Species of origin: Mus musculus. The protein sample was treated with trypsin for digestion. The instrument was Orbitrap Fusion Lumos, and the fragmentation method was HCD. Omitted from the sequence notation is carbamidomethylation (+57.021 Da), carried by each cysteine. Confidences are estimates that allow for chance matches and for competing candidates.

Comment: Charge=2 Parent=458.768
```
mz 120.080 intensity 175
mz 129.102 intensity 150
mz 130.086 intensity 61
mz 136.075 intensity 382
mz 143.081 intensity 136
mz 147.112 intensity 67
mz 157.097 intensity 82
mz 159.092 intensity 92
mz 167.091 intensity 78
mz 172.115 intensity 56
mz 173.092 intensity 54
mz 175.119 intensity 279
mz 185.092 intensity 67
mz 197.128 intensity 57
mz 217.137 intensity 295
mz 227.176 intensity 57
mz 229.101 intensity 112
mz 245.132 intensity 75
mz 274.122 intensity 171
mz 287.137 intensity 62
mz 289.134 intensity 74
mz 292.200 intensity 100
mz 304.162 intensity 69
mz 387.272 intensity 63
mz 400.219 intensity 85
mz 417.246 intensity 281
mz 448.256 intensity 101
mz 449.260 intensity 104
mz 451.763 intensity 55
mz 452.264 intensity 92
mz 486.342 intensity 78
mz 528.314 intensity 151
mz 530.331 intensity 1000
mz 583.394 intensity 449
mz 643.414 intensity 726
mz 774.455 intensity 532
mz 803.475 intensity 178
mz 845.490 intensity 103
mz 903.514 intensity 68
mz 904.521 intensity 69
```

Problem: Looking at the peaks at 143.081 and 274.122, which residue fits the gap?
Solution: Delta = 131.041; match: methionine (M) (residue mass 131.040).

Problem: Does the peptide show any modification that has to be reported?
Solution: Modifications to report: none.

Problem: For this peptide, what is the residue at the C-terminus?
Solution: Arginine [R].

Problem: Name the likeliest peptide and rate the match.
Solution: AAMILLER
Confidence in the match: confident, 99%

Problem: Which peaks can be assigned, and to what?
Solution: 175.119: y1; 304.162: y2; 417.246: y3; 530.331: y4; 643.414: y5; 774.455: y6; 845.490: y7; 143.081: b2; 274.122: b3; 287.137: y2-17; 400.219: y3-17; 217.137: int. MI-28; 227.176: int. IL; 245.132: int. MI